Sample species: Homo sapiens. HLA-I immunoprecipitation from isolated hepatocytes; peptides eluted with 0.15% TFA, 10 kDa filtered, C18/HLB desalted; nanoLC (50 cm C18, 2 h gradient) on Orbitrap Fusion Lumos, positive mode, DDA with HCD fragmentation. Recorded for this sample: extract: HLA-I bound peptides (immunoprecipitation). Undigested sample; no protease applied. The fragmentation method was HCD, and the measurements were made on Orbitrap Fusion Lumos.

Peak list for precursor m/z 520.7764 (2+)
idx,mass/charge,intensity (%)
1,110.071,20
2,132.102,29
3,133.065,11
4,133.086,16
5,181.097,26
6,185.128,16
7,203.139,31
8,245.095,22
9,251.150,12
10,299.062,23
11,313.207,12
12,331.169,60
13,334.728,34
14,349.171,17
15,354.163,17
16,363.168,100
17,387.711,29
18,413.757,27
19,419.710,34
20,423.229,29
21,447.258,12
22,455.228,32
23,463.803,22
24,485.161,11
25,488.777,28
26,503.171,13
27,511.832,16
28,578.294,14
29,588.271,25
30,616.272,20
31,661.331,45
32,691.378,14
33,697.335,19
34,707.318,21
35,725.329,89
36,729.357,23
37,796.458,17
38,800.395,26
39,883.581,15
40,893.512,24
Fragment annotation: y1 +L at 132.102; y2 +A at 203.139; y7 at 796.458; y8 +P at 893.512; y8++ at 447.258; b2 +M[Oxidation]P at 245.095; b5 +TEL at 588.271; b6 +H at 725.329; b6++ at 363.168; b7++ +I at 419.710; b8++ +A at 455.228; y2-H2O at 185.128; b2-CH4SO at 181.097; b6-CH4SO at 661.331; b6-H2O at 707.318; b6-H2O++ at 354.163; a6 at 697.335; precursor-CH4SO++ at 488.777; LH internal at 251.150; PTELH internal at 578.294; PTELHI internal at 691.378; immonium H at 110.071
Rank 1: M[Oxidation]PTELHIAL
Est. probability: 0.99
PTMs: oxidation on M1 | Elemental formula: C46H77N11O14S | Intensity explained: 62% | Bond coverage: 6 of 8 | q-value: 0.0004 | Protein: Aldehyde oxidase (AOX1, Q06278) | Residues: 1244-1252 | Taxon: Homo sapiens | Precursor neutral mass: 1039.538 Da | Order not fixed by the main ion series: T3-L5